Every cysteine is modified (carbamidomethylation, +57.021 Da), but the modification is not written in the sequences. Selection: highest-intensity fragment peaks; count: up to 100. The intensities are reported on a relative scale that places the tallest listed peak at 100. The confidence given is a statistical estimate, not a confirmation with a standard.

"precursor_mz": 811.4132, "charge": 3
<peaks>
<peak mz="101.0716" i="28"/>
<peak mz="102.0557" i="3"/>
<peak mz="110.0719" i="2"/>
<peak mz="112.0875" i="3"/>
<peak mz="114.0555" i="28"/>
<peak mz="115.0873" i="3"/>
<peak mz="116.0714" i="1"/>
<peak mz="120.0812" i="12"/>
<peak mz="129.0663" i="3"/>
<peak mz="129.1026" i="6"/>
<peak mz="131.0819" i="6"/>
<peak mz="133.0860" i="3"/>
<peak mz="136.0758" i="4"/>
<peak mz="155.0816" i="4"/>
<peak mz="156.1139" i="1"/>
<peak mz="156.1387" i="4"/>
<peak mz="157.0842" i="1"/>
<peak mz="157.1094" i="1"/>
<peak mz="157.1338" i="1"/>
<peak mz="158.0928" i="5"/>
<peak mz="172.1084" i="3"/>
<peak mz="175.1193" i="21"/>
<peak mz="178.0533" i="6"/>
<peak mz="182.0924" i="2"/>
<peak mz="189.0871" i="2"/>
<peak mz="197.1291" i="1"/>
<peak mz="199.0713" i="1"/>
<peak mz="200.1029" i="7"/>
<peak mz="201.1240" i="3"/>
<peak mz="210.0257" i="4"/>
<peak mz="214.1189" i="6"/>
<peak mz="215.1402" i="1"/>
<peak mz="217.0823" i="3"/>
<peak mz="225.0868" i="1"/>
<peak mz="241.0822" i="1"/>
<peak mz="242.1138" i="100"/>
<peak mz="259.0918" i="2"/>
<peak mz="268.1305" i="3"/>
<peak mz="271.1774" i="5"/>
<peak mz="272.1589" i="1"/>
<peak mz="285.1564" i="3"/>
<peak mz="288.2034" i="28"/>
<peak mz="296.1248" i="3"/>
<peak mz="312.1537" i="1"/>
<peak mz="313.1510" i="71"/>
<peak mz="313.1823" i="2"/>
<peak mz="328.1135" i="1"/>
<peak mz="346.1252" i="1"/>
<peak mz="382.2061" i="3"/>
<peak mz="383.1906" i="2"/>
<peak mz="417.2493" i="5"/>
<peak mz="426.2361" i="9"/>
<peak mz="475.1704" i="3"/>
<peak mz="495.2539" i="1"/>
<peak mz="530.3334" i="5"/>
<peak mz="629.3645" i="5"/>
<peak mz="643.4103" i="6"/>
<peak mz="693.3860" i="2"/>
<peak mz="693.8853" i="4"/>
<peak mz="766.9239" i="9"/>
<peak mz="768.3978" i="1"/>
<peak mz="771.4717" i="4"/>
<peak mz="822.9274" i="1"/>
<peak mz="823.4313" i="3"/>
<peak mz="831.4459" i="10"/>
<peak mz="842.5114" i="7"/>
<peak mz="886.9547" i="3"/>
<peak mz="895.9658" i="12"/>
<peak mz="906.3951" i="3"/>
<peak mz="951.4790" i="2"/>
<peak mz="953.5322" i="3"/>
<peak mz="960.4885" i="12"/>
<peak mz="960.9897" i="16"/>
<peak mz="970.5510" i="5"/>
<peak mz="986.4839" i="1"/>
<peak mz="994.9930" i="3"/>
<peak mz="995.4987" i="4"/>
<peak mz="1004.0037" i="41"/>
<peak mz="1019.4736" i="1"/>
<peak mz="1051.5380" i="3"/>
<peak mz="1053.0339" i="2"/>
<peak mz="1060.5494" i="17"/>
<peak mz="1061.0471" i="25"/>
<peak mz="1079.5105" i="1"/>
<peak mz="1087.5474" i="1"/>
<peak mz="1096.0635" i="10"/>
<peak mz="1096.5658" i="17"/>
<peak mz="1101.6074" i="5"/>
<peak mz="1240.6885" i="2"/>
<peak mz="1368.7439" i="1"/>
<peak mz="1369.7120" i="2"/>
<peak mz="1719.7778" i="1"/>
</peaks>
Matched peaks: 101.0716 = imm. Q; 102.0557 = imm. E; 112.0875 = imm. R-NH3; 114.0555 = b1; 120.0812 = imm. F; 157.1094 = y1-H2O; 158.0928 = y1-NH3; 172.1084 = int(QA-CO); 175.1193 = y1; 189.0871 = int(SE-CO); 199.0713 = int(SE-H2O); 200.1029 = int(QA); 201.1240 = int(LS); 214.1189 = a2; 217.0823 = int(SE); 225.0868 = b2-NH3; 241.0822 = int(EE-H2O); 242.1138 = b2; 259.0918 = int(EE); 271.1774 = y2-NH3; 272.1589 = int(ALS); 285.1564 = a3; 288.2034 = y2; 296.1248 = b3-NH3; 313.1510 = b3; 328.1135 = int(SEE-H2O); 346.1252 = int(SEE); 417.2493 = y3; 426.2361 = b4; 475.1704 = int(SEEE); 495.2539 = b5-H2O; 530.3334 = y4; 629.3645 = y10 2+; 643.4103 = y5; 693.3860 = y11 2+; 766.9239 = y12 2+; 771.4717 = y6; 822.9274 = y13-NH3 2+; 831.4459 = y13 2+; 842.5114 = y7; 886.9547 = y14-H2O 2+; 895.9658 = y14 2+; 951.4790 = y15-H2O 2+; 960.4885 = y15 2+; 960.9897 = y15 2+ iso1; 994.9930 = y16-H2O 2+; 995.4987 = y16-NH3 2+; 1004.0037 = y16 2+; 1051.5380 = y17-H2O 2+; 1060.5494 = y17 2+; 1061.0471 = y17 2+ iso1; 1087.5474 = y18-NH3 2+; 1096.0635 = y18 2+; 1096.5658 = y18 2+ iso1; 1101.6074 = y9; 1240.6885 = y10-NH3; 1368.7439 = y11-NH3
Call: (ac)-AQALSEEEFQRMQAQLLELR
Match confidence: 99%
Mods: acetylation on the N-terminus
Elemental formula: C104H170N30O35S
Mass error: +0.5 ppm
Share of listed intensity explained: 86%
Cleavages seen: 18 of 19
Source protein: GRIP1-associated protein 1 (GRIPAP1, Q4V328)
Protein positions: 2-21
Observed mass: 2431.218 Da
Order taken from the database: M12-Q13

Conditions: The sample analysed here came from Homo sapiens. The sample: material: peripheral blood mononuclear cells; treatment: inflammatory stimulation plus dexamethasone; extract: cytoplasmic proteins. The protease here was trypsin. Fragmentation used: HCD.